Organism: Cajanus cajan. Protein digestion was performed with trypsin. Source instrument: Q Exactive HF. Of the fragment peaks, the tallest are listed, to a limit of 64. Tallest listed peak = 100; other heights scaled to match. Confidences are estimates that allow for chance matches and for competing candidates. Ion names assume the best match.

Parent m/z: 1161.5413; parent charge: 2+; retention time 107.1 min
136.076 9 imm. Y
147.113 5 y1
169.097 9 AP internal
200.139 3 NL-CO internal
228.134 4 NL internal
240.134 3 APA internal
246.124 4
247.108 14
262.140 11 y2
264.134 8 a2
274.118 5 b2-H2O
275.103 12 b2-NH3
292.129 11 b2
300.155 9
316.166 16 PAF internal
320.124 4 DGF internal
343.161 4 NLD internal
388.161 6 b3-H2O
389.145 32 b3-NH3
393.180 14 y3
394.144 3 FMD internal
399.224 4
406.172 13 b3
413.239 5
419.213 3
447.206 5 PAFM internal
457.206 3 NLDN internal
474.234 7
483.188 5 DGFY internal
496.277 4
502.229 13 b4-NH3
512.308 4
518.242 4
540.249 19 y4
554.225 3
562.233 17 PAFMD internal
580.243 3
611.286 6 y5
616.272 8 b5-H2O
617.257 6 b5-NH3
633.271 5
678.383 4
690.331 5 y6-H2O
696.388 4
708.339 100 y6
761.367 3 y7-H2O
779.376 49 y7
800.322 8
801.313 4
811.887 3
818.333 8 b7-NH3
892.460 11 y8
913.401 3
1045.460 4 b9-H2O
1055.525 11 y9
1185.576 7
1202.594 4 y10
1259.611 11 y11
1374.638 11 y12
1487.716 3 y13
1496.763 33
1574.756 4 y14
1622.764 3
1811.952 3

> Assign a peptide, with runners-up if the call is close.
  QYNLDNSIDGFYIAPAFMDK | 0.99
Another precursor seems to contribute: LGEIVTTIPTIGFNVETVEYK/2 at m/z 1162.12, with 300.155 b3; 413.239 b4; 512.308 b5; 1185.576 y10; 1496.763 y13; 1811.952 y16